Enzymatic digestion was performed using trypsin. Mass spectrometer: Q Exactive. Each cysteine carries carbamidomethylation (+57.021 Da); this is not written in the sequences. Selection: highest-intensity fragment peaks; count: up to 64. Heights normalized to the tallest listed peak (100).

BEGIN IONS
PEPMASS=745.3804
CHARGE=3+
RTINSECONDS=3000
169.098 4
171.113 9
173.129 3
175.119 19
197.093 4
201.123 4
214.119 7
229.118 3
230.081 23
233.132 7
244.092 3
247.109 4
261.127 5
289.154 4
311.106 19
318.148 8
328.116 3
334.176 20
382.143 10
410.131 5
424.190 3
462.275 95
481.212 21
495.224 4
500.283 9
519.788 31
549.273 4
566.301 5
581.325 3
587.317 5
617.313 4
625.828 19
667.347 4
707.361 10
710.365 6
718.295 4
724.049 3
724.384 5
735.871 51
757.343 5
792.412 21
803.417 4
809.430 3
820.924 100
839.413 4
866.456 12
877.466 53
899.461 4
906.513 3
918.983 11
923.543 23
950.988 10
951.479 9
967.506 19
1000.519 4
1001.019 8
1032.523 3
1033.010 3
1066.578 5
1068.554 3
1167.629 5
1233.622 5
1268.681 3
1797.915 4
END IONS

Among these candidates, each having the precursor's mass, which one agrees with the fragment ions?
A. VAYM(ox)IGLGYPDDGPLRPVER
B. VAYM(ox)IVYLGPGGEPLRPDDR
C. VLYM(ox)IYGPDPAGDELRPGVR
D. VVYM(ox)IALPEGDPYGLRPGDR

Choice A (VAYM(ox)IGLGYPDDGPLRPVER). Matching b and y ions: 16 for A, 8 for B, 1 for C and 2 for D.

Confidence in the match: 99%
Peak assignments: 175.119 [y1] | 500.283 [y4] | 923.543 [y8] | 462.275 [y8++] | 519.788 [y9++] | 625.828 [y11++] | 707.361 [y12++] | 735.871 [y13++] | 792.412 [y14++] | 820.924 [y15++] | 877.466 [y16++] | 950.988 [y17++] | 1032.523 [y18++] | 171.113 [b2] | 334.176 [b3] | 481.212 [b4] | 906.513 [y8-NH3] | 1233.622 [y11-NH3] | 617.313 [y11-NH3++] | 918.983 [y17-CH4SO++] | 1000.519 [y18-CH4SO++] | 587.317 [b6-CH4SO] | 803.417 [b8-H2O] | 724.049 [parent-CH4SO+++] | 201.123 [VE-CO internal] | 229.118 [VE internal] | 233.132 [M(ox)I-CO internal] | 261.127 [M(ox)I internal] | 311.106 [YM(ox) internal] | 318.148 [M(ox)IG internal] | 328.116 [PDD internal] | 382.143 [AYM(ox) internal] | 424.190 [YM(ox)I internal] | 495.224 [AYM(ox)I internal] | 724.384 [parent-CH4SO+++ isotope] | 1001.019 [y18-CH4SO++ isotope]